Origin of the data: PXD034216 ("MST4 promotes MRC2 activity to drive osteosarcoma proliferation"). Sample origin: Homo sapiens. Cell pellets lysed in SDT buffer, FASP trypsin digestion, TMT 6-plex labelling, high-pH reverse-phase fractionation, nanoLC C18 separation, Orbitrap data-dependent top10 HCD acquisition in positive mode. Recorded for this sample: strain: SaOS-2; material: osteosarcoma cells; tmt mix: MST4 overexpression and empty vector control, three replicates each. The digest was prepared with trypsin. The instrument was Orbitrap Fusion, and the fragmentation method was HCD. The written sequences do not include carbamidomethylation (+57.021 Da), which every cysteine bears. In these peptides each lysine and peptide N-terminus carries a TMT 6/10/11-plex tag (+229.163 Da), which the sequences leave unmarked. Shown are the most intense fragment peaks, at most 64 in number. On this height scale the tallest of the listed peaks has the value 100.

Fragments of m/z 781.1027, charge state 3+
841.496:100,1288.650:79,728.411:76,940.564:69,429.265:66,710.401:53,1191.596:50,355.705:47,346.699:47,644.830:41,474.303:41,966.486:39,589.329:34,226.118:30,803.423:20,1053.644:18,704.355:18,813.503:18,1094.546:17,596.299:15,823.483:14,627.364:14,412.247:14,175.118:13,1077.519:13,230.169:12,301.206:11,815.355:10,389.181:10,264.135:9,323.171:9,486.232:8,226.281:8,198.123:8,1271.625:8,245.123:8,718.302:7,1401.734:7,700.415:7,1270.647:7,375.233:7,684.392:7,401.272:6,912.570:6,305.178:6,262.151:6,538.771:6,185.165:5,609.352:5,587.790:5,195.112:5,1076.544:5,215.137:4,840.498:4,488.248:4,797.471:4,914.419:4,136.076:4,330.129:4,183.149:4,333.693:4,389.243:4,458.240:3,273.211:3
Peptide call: AQPTTLVLPPQYVDDVISR, 99%
PTMs: only the fixed ones
Elemental formula: C103[13C]4H174N25[15N]O32
Precursor error: -1.3 ppm
Matched intensity: 84%
Backbone bonds with an ion: 17 of 18
Taxon: Homo sapiens
Observed mass: 2340.286 Da
Marked peaks:
841.496:100 [b6],1288.650:79 [y11],728.411:76 [b5],940.564:69 [b7],429.265:66 [b2],710.401:53 [b5-18],1191.596:50 [y10],355.705:47 [n/a],346.699:47 [n/a],644.830:41 [y11^2+],474.303:41 [y4],966.486:39 [y8],589.329:34 [y5],226.118:30 [internal-QP],803.423:20 [y7],1053.644:18 [b8],704.355:18 [y6],813.503:18 [a6],1094.546:17 [y9],596.299:15 [y10^2+],823.483:14 [b6-18],627.364:14 [b4],412.247:14 [n/a],175.118:13 [y1],1077.519:13 [y9-17],230.169:12 [intact tag],301.206:11 [b1],815.355:10 [n/a],389.181:10 [internal-PQY],264.135:9 [n/a],323.171:9 [internal-PPQ],486.232:8 [internal-PPQY],226.281:8 [n/a],198.123:8 [internal-QP-28],1271.625:8 [y11-17],245.123:8 [y2-17],718.302:7 [internal-PQYVDD],1401.734:7 [y12],700.415:7 [a5],1270.647:7 [y11-18],375.233:7 [y3],684.392:7 [n/a],401.272:6 [a2],912.570:6 [a7],305.178:6 [n/a],262.151:6 [y2],538.771:6 [y9-18^2+],185.165:5 [n/a],609.352:5 [b4-18],587.790:5 [y10-17^2+],195.112:5 [internal-PP],1076.544:5 [n/a],215.137:4 [internal-TL],840.498:4 [n/a],488.248:4 [internal-PQYV],797.471:4 [n/a],914.419:4 [n/a],136.076:4 [imm Y],330.129:4 [internal-VDD],183.149:4 [n/a],333.693:4 [n/a],389.243:4 [n/a],458.240:3 [n/a],273.211:3 [a1]